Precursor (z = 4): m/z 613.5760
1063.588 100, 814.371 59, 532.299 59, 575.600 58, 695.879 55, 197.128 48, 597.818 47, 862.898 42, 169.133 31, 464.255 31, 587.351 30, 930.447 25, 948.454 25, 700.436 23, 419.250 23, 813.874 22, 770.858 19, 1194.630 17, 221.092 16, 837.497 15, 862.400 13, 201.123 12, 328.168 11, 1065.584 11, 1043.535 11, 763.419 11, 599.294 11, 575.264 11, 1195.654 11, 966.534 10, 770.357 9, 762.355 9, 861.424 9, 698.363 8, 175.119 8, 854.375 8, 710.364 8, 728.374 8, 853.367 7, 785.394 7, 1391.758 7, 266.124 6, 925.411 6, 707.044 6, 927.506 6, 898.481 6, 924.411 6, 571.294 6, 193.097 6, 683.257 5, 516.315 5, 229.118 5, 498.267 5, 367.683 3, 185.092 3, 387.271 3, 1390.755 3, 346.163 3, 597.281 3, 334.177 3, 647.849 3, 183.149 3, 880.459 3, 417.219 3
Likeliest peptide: YGIAGHYVSLPVMPEHLAEVLR, 0.99
Modified residues: none
Chemical formula: C113H175N29O30S
Calculated monoisotopic mass: 2450.2780 Da
Error: -1.3 ppm
Explained intensity: 64%
Bond coverage: 17 of 21
Source protein: Shikimate dehydrogenase (NADP(+)) (aroE, A1B5V3)
Protein positions: 37-58
Taxon: Paracoccus denitrificans
Fragment matches:
1063.588 100 [y9], 814.371 59 [?], 532.299 59 [y9++], 575.600 58 [?], 695.879 55 [y12++], 197.128 48 [PV internal], 597.818 47 [y10++], 862.898 42 [?], 169.133 31 [PV-CO internal], 464.255 31 [y12+++], 587.351 30 [y5], 930.447 25 [b9-H2O], 948.454 25 [b9], 700.436 23 [y6], 419.250 23 [y7++], 813.874 22 [?], 770.858 19 [?], 1194.630 17 [y10], 221.092 16 [b2], 837.497 15 [y7], 862.400 13 [?], 201.123 12 [SL internal], 328.168 11 [PVM internal], 1065.584 11 [?], 1043.535 11 [b10-H2O], 763.419 11 [y21+++], 599.294 11 [b6], 575.264 11 [?], 1195.654 11 [?], 966.534 10 [y8], 770.357 9 [?], 762.355 9 [b7], 861.424 9 [b8], 698.363 8 [?], 175.119 8 [y1], 854.375 8 [?], 710.364 8 [?], 728.374 8 [?], 853.367 7 [?], 785.394 7 [?], 1391.758 7 [?], 266.124 6 [AGH internal], 925.411 6 [?], 707.044 6 [?], 927.506 6 [?], 898.481 6 [?], 924.411 6 [?], 571.294 6 [a6], 193.097 6 [a2], 683.257 5 [?], 516.315 5 [y4], 229.118 5 [EV internal], 498.267 5 [?], 367.683 3 [?], 185.092 3 [?], 387.271 3 [y3], 1390.755 3 [y12], 346.163 3 [?], 597.281 3 [?], 334.177 3 [b3], 647.849 3 [?], 183.149 3 [?], 880.459 3 [?], 417.219 3 [?]

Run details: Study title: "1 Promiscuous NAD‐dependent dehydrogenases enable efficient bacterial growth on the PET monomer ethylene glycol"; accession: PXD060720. Material from Paracoccus denitrificans SD1 was analysed. Conditions of this sample: material: cells. Protease used: trypsin. Acquisition: HCD on Orbitrap Exploris 480.